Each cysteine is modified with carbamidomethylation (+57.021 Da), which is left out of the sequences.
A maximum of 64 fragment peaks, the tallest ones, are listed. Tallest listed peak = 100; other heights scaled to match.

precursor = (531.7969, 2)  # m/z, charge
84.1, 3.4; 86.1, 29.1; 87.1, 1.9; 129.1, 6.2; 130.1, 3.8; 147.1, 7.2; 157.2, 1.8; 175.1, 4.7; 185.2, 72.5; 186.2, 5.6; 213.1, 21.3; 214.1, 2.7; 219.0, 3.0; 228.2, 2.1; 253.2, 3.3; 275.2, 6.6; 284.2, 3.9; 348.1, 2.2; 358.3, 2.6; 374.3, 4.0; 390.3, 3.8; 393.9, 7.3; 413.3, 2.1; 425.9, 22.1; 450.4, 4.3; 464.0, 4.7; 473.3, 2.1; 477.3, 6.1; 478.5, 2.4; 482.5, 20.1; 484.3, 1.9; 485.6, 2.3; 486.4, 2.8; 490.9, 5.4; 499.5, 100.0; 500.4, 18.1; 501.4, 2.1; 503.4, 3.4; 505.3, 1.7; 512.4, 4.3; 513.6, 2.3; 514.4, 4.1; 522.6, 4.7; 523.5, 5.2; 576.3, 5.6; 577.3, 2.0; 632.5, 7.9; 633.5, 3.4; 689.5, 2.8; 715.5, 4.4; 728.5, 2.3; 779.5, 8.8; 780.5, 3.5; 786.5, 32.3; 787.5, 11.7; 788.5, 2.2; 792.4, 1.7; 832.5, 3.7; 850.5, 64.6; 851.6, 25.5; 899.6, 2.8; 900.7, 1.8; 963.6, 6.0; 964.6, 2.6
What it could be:
  VIAM(+15.99)EEVKK 0.99
Formula: C46H83N11O15S; Bond coverage: 8 of 8; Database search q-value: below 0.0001; Protein: Cytochrome b5 family heme/steroid binding domain-containing protein (TGRH88_006020, A0A7J6KEA4); Residues: 12-20; Organism: Toxoplasma gondii; Observed mass: 1061.579 Da; Residues the ladder does not order: none
Fragment ions:
86.1 → immonium L/I
147.1 → y1
185.2 → a2
213.1 → b2
275.2 → y2
284.2 → b3
374.3 → y3
390.3 → y6++
413.3 → b4-H2O
425.9 → y7++
482.5 → y8++
486.4 → y4-NH3
503.4 → y4
632.5 → y5
633.5 → y5 M+1
689.5 → b6
779.5 → y6
780.5 → y6 M+1
832.5 → y7-H2O
850.5 → y7
851.6 → y7 M+1
899.6 → b8-NH3
900.7 → b8-NH3 M+1
963.6 → y8
964.6 → y8 M+1

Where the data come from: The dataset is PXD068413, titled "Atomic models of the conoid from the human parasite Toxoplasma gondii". Sample organism: Toxoplasma gondii. Digestion enzyme: trypsin. The spectra were recorded on Orbitrap Eclipse. The fragment scans are low resolution (about ±0.5 m/z).